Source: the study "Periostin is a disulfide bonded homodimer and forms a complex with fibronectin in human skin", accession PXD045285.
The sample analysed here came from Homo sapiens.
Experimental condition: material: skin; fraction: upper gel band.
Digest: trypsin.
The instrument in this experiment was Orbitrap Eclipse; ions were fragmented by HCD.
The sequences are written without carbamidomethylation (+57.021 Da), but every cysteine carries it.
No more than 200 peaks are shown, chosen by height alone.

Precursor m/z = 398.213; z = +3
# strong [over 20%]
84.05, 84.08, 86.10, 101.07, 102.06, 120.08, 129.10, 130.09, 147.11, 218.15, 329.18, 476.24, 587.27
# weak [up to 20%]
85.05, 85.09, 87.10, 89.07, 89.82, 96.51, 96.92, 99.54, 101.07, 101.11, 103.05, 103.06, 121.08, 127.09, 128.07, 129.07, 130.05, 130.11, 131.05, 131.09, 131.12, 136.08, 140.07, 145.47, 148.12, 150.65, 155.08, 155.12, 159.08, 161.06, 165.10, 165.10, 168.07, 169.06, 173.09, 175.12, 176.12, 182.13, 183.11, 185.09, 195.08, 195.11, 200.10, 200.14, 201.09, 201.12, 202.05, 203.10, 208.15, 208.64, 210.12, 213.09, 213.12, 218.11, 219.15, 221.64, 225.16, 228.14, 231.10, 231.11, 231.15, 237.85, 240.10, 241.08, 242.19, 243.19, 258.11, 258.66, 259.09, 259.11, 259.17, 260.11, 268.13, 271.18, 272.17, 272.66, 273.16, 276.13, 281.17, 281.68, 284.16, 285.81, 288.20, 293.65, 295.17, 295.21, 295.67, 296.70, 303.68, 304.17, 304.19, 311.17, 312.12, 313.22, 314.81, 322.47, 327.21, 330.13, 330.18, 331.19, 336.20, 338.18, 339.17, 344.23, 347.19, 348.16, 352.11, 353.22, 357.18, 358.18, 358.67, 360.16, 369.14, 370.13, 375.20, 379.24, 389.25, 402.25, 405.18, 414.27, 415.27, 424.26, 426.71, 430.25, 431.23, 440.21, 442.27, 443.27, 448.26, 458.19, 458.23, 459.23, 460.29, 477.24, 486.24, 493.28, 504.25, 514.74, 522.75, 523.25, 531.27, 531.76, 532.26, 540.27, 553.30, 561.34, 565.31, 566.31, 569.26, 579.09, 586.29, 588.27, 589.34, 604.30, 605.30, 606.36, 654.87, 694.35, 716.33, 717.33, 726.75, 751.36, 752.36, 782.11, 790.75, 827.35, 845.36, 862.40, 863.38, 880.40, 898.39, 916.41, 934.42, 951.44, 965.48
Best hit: LKAEFQEEAK
Conf.: very strong, 99%
Modifications: none
Chemical formula: C53H85N13O18
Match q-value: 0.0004
Protein: Desmoplakin (DSP, P15924)
Residues: 1330-1339
Protein's organism: Homo sapiens
Neutral mass: 1191.617 Da
Residues whose order the peaks leave open: none
Peak identities: 120.08 [immonium F], 129.10 [y1-H2O], 86.10 [immonium L/I], 84.08 [immonium K-NH3], 84.05 [immonium E-H2O], 218.15 [y2], 587.27 [y5-NH3], 102.06 [immonium E], 476.24 [y4], 147.11 [y1], 329.18 [y3-H2O], 130.09 [y1-NH3], 101.07 [immonium Q], 458.23 [y4-H2O], 200.14 [y2-H2O], 201.09 [int. AE], 531.76 [y9-NH3^2+], 241.08 [int. EE-H2O], 442.27 [b4], 173.09 [int. AE-CO], 588.27 [y5-NH3 isotope], 347.19 [y3], 242.19 [b2], 231.10 [int. EE-CO], 540.27 [y9^2+], 604.30 [y5], 130.11 [y1-H2O isotope], 589.34 [b5], 459.23 [y4-H2O isotope], 477.24 [y4 isotope], 219.15 [y2 isotope], 259.09 [int. EE], 313.22 [b3], 863.38 [y7-NH3], 751.36 [y6], 293.65 [y5-H2O^2+], 424.26 [b4-H2O], 348.16 [int. AEF], 121.08 [immonium F isotope], 586.29 [y5-H2O], 276.13 [int. FQ], 532.26 [y9-NH3^2+ isotope], 330.18 [y3-H2O isotope], 443.27 [b4 isotope], 295.21 [b3-H2O], 101.11 [immonium K], 561.34 [a5], 934.42 [y8-NH3], 951.44 [y8], 201.12 [y2-NH3], 85.09 [immonium K-NH3 isotope], 330.13 [int. EEA], 213.12 [b4-NH3^2+], 414.27 [a4], 85.05 [immonium E-H2O isotope], 605.30 [y5 isotope], 148.12 [y1 isotope], 87.10 [immonium L/I isotope], 752.36 [y6 isotope], 240.10 [int. QE-H2O], 295.17 [b5^2+], 405.18 [int. EFQ], 862.40 [y7-H2O], 458.19 [int. QEEA], 312.12 [int. EEA-H2O], 131.09 [y1-NH3 isotope], 258.11 [int. QE], 531.27 [y9-H2O^2+], 243.19 [b2 isotope], 221.64 [b4^2+], 165.10 [y3-H2O^2+], 331.19 [y3-H2O 2nd isotope], 103.06 [immonium E isotope], 295.67 [b5^2+ isotope], 225.16 [b2-NH3]